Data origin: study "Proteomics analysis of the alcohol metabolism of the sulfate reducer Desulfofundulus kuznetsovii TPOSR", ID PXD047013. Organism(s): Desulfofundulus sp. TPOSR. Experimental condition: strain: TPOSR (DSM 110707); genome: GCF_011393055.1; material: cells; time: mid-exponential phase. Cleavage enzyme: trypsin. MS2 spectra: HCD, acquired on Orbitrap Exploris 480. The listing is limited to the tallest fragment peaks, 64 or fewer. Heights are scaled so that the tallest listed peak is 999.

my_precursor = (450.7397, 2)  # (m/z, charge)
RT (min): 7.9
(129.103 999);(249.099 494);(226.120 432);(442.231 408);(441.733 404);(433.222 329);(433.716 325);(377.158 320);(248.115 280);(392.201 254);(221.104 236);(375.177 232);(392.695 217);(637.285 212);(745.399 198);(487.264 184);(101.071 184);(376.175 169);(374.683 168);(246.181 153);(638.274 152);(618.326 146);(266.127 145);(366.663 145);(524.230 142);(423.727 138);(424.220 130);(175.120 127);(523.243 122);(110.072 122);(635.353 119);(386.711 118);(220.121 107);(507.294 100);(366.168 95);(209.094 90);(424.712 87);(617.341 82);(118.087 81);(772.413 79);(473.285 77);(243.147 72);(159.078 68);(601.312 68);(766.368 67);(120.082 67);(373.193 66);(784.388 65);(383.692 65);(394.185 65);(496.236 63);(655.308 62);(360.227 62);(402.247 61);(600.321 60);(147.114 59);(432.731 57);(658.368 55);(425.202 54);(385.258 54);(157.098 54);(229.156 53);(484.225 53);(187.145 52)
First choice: QHQFNKV
Assignment confidence: 0.99
Calculated mass: 899.4613 Da
Mass error: +3.9 ppm
Intensity explained: 47%
Bond coverage: 6 of 6
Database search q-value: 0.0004
Peak assignments:
a1 101.071
imm H 110.072
y1 118.087
imm F 120.082
y2-NH3 229.156
int NK 243.147
y2 246.181
b2-H2O 248.115
b2-NH3 249.099
b2 266.127
y3 360.227
b3-H2O 376.175
b3-NH3 377.158
b6-NH3 2+ 383.692
y6 2+ 386.711
b6 2+ 392.201
b3 394.185
precursor-H2O 2+ 441.733
precursor-NH3 2+ 442.231
y4 507.294
b4-H2O 523.243
b4-NH3 524.230
y5-NH3 618.326
y5 635.353
b5-H2O 637.285
b5-NH3 638.274
b5 655.308
b6-NH3 766.368
y6 772.413